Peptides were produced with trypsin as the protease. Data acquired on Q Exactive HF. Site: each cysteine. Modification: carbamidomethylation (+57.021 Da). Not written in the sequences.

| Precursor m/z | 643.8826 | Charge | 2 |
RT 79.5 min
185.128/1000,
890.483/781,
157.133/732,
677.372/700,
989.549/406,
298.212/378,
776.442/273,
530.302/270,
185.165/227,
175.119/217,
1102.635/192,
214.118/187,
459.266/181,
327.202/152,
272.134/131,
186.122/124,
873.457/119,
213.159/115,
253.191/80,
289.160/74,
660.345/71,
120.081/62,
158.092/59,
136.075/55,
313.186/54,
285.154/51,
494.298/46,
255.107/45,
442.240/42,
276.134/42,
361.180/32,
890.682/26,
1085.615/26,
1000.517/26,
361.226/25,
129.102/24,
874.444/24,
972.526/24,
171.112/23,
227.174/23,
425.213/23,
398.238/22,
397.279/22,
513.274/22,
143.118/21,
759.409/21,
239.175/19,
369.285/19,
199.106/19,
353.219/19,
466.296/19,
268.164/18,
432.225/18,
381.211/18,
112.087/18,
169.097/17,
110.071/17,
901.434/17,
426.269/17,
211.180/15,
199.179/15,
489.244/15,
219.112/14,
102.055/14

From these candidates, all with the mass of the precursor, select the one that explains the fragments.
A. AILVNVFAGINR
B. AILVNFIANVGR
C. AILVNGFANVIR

A
Number of matched b and y ions: 12 for A, 8 for B and 8 for C.

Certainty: near certain
Interpreted peaks:
- 112.087: Imm-R-NH3
- 120.081: Imm-F
- 143.118: internal-GI-CO
- 157.133: a2
- 158.092: y1-NH3
- 171.112: internal-GI
- 175.119: y1
- 185.128: b2
- 185.165: internal-LV-CO
- 186.122: internal-VN-CO
- 199.179: internal-IL-CO
- 213.159: internal-LV
- 214.118: internal-VN
- 219.112: internal-FA
- 227.174: internal-IL
- 272.134: y2-NH3
- 276.134: internal-FAG
- 285.154: internal-GIN
- 289.160: y2
- 298.212: b3
- 313.186: internal-VNV
- 327.202: internal-LVN
- 369.285: a4
- 397.279: b4
- 426.269: internal-LVNV
- 432.225: internal-NVFA
- 442.240: y4-NH3
- 459.266: y4
- 494.298: b5-NH3
- 513.274: y5-NH3
- 530.302: y5
- 660.345: y6-NH3
- 677.372: y6
- 759.409: y7-NH3
- 776.442: y7
- 873.457: y8-NH3
- 890.483: y8
- 972.526: y9-NH3
- 989.549: y9
- 1085.615: y10-NH3
- 1102.635: y10